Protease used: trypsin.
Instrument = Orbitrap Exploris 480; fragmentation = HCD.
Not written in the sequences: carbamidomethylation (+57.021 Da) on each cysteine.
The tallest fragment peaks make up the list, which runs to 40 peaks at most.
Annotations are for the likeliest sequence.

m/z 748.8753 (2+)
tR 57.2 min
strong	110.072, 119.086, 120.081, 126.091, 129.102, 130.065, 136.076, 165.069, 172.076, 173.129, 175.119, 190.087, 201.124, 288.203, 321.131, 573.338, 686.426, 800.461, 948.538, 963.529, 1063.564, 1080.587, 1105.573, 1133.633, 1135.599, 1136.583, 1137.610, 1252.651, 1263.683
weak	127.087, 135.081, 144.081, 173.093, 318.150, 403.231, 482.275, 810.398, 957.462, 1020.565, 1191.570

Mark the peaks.
| m/z | ion |
|---|---|
| 175.119 | y1 |
| 288.203 | y2 |
| 403.231 | y3 |
| 573.338 | y5 |
| 686.426 | y6 |
| 800.461 | y7 |
| 963.529 | y8 |
| 482.275 | y8(2+) |
| 173.093 | b2 |
| 136.076 | immonium Y |

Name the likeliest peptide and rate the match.
TAM[Oxidation]K[Malonyl]YNLGLDLR
How sure: almost certain, 99%

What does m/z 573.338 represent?
That peak, m/z 573.338, is y5: the last 5 residues (GLDLR), charge 1+.

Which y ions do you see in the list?
y1, y2, y3, y5, y6, y7 and y8.

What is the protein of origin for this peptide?
Glutamate dehydrogenase 1, mitochondrial (Glud1, P26443), residues 524 to 535.